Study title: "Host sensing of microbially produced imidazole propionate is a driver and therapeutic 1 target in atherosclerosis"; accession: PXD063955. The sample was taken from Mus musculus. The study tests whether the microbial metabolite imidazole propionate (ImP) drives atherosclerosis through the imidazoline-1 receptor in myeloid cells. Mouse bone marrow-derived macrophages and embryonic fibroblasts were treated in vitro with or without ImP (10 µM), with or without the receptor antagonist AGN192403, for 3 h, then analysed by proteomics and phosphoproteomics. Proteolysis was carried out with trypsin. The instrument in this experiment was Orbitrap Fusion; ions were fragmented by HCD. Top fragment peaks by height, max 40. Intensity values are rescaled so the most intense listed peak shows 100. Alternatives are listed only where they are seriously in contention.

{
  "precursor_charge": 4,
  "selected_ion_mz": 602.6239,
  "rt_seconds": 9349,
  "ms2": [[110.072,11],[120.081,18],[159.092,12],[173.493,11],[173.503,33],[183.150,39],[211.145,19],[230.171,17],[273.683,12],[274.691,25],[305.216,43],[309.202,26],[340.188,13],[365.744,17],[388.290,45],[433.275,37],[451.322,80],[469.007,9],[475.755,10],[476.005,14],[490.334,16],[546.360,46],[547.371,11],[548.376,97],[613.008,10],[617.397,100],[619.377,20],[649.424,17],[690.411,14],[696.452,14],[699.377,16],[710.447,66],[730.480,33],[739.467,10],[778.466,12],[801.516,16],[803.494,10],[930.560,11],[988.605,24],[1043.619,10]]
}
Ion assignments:
451.322: y1+ +K[TMTpro]
548.376: y2+ +P
274.691: y2++
649.424: y3+ +T
778.466: y4+ +E
988.605: y6+ +PI
739.467: y8++ +GK[TMTpro]
433.275: b1+ +[TMTpro]-Q
546.360: b2+ +L
617.397: b3+ +A
730.480: b4+ +L
801.516: b5+ +A
930.560: b6+ +E
710.447: b8++ +GK[TMTpro]
183.150: internal PI-CO
211.145: internal PI
340.188: internal PIE
490.334: internal GK[TMTpro]
619.377: internal EGK[TMTpro]
690.411: internal AEGK[TMTpro]
305.216: whole tag
Suggested sequence: [TMTpro]-QLALAEGK[TMTpro]PIETPK[TMTpro]
Reliability: almost certain, 99%
Competing matches: n/a
Mods: a TMTpro tag on the N-terminus, a TMTpro tag on K8 and a TMTpro tag on K14
Molecular formula: C91[13C]21H190N20[15N]6O30
Calculated mass: 2406.4668 Da
Precursor mass error: -0.1 ppm
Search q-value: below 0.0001
Source protein: Methionine--tRNA ligase, cytoplasmic (Mars1, Q68FL6)
Location: 884-897
Neutral mass: 2406.466 Da
Order not shown by the fragments: G7-K8, P9-I10